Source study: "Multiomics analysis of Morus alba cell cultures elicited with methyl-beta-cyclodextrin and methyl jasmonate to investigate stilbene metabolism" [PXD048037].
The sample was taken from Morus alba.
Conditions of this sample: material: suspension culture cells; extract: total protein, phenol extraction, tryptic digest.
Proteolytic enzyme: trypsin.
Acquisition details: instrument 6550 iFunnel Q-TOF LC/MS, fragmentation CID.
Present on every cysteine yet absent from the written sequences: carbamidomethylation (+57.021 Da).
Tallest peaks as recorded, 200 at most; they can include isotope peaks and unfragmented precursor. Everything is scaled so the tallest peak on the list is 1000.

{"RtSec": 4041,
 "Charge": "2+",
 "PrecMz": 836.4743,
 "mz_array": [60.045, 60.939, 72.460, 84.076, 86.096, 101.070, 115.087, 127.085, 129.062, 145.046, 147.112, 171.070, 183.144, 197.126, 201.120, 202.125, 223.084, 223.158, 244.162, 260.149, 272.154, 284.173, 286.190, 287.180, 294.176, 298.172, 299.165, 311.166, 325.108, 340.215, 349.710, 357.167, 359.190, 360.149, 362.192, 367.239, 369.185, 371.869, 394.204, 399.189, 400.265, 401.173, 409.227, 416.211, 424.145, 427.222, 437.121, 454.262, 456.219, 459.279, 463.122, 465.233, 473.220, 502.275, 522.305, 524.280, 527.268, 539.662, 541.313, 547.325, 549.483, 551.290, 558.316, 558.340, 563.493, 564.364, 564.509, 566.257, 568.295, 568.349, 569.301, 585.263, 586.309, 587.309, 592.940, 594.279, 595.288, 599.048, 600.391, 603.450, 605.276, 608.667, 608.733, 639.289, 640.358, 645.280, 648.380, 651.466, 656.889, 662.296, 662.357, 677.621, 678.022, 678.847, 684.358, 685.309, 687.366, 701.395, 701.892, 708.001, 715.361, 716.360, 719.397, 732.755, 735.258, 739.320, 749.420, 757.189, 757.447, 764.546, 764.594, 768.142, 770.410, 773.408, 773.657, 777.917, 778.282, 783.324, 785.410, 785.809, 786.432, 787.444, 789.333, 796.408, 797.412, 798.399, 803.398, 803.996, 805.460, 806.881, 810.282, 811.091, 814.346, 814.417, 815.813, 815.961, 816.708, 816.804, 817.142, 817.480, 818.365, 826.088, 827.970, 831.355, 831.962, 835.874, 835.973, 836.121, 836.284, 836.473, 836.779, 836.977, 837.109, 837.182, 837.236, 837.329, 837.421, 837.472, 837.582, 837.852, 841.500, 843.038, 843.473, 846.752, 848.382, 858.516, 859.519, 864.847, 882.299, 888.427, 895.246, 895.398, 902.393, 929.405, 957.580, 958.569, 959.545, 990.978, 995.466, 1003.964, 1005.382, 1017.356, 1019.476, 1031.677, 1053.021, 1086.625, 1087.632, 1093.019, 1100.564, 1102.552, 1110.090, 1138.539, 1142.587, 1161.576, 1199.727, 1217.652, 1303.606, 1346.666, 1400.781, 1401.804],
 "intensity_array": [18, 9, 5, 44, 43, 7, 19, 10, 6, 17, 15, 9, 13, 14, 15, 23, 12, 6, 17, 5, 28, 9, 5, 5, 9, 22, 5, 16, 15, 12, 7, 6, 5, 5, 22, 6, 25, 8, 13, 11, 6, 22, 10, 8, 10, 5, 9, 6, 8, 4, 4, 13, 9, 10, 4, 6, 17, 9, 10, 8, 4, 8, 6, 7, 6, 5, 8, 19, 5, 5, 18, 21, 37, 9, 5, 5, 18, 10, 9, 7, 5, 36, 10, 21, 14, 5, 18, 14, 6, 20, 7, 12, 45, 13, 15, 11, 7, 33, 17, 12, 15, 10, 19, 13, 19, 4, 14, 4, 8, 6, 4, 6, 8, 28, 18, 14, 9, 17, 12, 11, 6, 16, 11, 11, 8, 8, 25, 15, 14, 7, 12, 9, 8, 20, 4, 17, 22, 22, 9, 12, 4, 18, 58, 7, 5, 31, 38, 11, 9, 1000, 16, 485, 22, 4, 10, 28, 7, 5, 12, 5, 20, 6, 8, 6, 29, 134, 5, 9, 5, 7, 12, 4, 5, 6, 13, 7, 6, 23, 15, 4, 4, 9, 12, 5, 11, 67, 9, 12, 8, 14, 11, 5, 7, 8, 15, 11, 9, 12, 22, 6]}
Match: TGISNIEVPITFRPK [99%]
Chemical formula: C76H126N20O22 | Calculated monoisotopic mass: 1670.9356 Da | Matched intensity: 50% | Precursor neutral mass: 1670.934 Da | Residues whose order the peaks leave open: T1-G2, N5-I6, P9-I10
Assigned peaks: 147.112 = y1; 244.162 = y2; 400.265 = y3; 547.325 = y4; 648.380 = y5; 858.516 = y7; 957.580 = y8; 1086.625 = y9; 1400.781 = y12; 757.447 = y13++; 272.154 = b3; 359.190 = b4; 586.309 = b6; 715.361 = b7; 814.417 = b8; 841.500 = y7-NH3; 796.408 = b8-H2O; 687.366 = a7; 786.432 = a8; 836.473 = precursor++; 502.275 = int. TFRP; 60.045 = Imm-S; 86.096 = Imm-L/I; 587.309 = b6 M+1; 716.360 = b7 M+1; 797.412 = b8-H2O M+1; 836.977 = precursor++ M+1; 859.519 = y7 M+1; 1087.632 = y9 M+1